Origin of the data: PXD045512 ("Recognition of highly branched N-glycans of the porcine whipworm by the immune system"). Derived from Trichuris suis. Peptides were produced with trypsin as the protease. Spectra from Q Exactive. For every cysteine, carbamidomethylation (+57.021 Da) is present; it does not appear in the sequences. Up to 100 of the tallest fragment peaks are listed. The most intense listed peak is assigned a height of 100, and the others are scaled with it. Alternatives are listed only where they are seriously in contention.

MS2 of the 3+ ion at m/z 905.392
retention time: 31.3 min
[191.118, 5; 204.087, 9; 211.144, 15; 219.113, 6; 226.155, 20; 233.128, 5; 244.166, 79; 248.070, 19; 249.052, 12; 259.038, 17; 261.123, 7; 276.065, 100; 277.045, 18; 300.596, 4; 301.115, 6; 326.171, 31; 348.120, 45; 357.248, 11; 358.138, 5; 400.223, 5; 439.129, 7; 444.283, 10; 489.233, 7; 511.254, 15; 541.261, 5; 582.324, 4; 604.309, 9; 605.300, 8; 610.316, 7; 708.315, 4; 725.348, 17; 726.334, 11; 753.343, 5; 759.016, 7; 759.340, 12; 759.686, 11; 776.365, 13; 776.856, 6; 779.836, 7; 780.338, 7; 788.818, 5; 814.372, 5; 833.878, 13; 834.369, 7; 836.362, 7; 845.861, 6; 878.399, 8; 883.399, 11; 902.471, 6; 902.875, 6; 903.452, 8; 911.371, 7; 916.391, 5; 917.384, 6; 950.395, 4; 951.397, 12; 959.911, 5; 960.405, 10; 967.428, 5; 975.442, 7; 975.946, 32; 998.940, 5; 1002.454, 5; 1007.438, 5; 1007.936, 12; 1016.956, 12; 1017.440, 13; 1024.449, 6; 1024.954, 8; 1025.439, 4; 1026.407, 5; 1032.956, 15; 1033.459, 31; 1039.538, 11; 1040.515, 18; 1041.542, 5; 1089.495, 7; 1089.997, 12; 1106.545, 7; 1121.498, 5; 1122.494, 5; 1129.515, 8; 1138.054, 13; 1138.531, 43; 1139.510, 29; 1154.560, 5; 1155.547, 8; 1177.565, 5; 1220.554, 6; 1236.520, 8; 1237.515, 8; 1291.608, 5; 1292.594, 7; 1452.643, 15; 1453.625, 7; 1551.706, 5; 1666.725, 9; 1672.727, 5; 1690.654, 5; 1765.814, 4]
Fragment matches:
| m/z | ion |
|---|---|
| 244.166 | y2 +PK |
| 357.248 | y3 +L |
| 444.283 | y4 +S |
| 604.309 | y5 +C |
| 903.452 | y8 +GQ(deam)I |
| 1040.515 | y9 +H |
| 1155.547 | y10 +D |
| 1292.594 | y11 +H |
| 1452.643 | y12 +C |
| 1551.706 | y13 +V |
| 776.365 | y13++ |
| 1666.725 | y14 +D |
| 833.878 | y14++ |
| 1765.814 | y15 +V |
| 883.399 | y15++ |
| 975.946 | y17++ +GQ |
| 1033.459 | y18++ +D |
| 1089.997 | y19++ +L |
| 1138.531 | y20++ +P |
| 276.065 | b2 +DC |
| 439.129 | b3 +Y |
| 226.155 | y2-H2O |
| 967.428 | y17-NH3++ |
| 1024.449 | y18-H2O++ |
| 1024.954 | y18-NH3++ |
| 1129.515 | y20-H2O++ |
| 248.070 | a2 |
| 211.144 | internal-PL |
| 233.128 | internal-YP-CO |
| 261.123 | internal-YP |
| 301.115 | internal-DGQ |
| 326.171 | internal-PLD |
| 489.233 | internal-YPLD |
| 511.254 | internal-PLDGQ |
| 610.316 | internal-PLDGQV |
Putative peptide: DCYPLDGQVDVCHDHGQ(deam)ICSLPK
Certainty: 0.90
Molecular formula: C113H172N32O40S3
Explained intensity: 53%
Backbone bonds with an ion: 17 of 22
Measured neutral mass: 2713.154 Da